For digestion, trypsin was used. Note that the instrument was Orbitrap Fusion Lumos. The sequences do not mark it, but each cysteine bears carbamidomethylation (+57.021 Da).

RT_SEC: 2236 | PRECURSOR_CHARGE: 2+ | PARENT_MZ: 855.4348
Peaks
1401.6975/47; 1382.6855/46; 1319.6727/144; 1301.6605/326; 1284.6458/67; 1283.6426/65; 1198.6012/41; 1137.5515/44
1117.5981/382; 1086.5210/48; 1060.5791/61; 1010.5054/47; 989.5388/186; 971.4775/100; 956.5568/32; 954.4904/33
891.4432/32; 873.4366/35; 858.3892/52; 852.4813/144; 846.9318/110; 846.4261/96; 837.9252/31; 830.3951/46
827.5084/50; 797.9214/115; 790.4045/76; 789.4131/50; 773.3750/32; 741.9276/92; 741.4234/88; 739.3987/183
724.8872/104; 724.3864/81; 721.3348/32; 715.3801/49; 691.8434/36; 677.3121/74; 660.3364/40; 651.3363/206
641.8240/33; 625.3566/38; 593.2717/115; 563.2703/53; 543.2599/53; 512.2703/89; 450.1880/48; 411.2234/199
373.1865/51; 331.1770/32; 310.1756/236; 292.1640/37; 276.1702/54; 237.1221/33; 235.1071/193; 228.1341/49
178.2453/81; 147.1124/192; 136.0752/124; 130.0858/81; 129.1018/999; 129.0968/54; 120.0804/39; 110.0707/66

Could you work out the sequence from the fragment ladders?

The precursor is at m/z 855.4348, its charge is 2+, and its neutral mass is 1708.855 Da.

Take water plus a proton (19.018) as the start and read the y series from the C-terminus:
y1 147.1124: +128.0946 = K
y2 310.1756: +163.0632 = Y
y3 411.2234: +101.0478 = T
y4 512.2703: +101.0469 = T
y5 625.3566: +113.0863 = L/I
y6 739.3987: +114.0421 = N
y7 852.4813: +113.0826 = L/I
y8 989.5388: +137.0575 = H
y9 1060.5791: +71.0403 = A
y10 1117.5981: +57.0190 = G
y 1319.6727: +202.0746 = a gap (could be A + M, or D + S, in either order)
Remainder from the last y ion to MH+: 390.19 = a stretch that the mass alone does not identify

b series (read from the N-terminus; start 1.007, a proton):
b 593.2717: +592.2644 = a stretch that the mass alone does not identify
b 721.3348: +128.0631 = a gap (could be Q, or A + G, in either order)
b 858.3892: +137.0544 = H
b 971.4775: +113.0883 = L/I
b 1198.6012: +227.1237 = a gap (could be A + R, or L/I + N, or Q + V, in either order)

That gives [gap 390.19][gap 202.0746]GAHLNLTTYK; these steps do not settle the rest. L = Leu or Ile.

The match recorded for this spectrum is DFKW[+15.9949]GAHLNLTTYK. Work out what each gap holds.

Gap 390.19 -> DFK (390.190)
Gap 202.0746 -> W[+15.9949] (202.074)
Whole peptide: calculated 1708.857 Da, measured 1708.855.

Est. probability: 90%
Peak assignments: 129.1018 is y1-H2O, 1117.5981 is y10, 1301.6605 is y11-H2O, 310.1756 is y2, 651.3363 is y11-H2O++, 411.2234 is y3, 235.1071 is a2, 147.1124 is y1, 989.5388 is y8, 739.3987 is y6, 1319.6727 is y11, 852.4813 is y7, 136.0752 is Imm-Y, 797.9214 is y13++, 593.2717 is b4, 846.9318 is p-H2O++ isotope, 724.8872 is y12++ isotope, 971.4775 is b8, 846.4261 is p-H2O++, 512.2703 is y4, 724.3864 is y12++, 130.0858 is y1-NH3, 110.0707 is Imm-H, 1060.5791 is y9, 276.1702 is int. FK, 543.2599 is b9++, 858.3892 is b7, 373.1865 is b3-H2O, 789.4131 is y13-NH3++, 228.1341 is int. LN, 715.3801 is y12-H2O++, 830.3951 is a7, 1382.6855 is b12-H2O, 1198.6012 is b10, 660.3364 is y11++, 120.0804 is Imm-F, 625.3566 is y5, 292.1640 is y2-H2O, 691.8434 is b12-H2O++, 721.3348 is b6, 773.3750 is b13-H2O++, 331.1770 is int. KW[+15.9949]